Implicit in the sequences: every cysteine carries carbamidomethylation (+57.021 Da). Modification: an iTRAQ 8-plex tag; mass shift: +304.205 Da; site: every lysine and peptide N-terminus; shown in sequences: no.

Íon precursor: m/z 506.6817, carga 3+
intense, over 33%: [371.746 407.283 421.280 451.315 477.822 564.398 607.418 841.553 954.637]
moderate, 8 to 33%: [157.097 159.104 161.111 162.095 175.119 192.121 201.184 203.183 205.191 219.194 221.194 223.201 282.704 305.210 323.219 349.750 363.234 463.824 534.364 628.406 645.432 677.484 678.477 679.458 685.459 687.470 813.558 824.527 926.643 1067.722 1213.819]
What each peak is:
m/z 451.32: y1 +K
m/z 564.40: y2 +I
m/z 282.70: y2^2
m/z 677.48: y3 +L
m/z 645.43: b3 +RLA
m/z 323.22: b3^2
m/z 371.75: b4^2 +P
m/z 841.55: b5 +V
m/z 421.28: b5^2
m/z 954.64: b6 +L
m/z 477.82: b6^2
m/z 1067.72: b7 +I
m/z 534.36: b7^2
m/z 628.41: b3-17
m/z 363.23: b4-17^2
m/z 824.53: b5-17
m/z 813.56: a5
m/z 926.64: a6
m/z 305.21: whole tag
Putative IDs:
- RLAPVLIK (99%)
Modified residues: only the fixed ones
Theoretical neutral mass: 1517.0278 Da
Error: -3.0 ppm

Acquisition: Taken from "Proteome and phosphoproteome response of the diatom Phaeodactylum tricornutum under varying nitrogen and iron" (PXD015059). Sample origin: Phaeodactylum tricornutum. Conditions of this sample: material: cells. The enzyme used for digestion was trypsin. Mass spectrometer: LTQ Orbitrap Velos.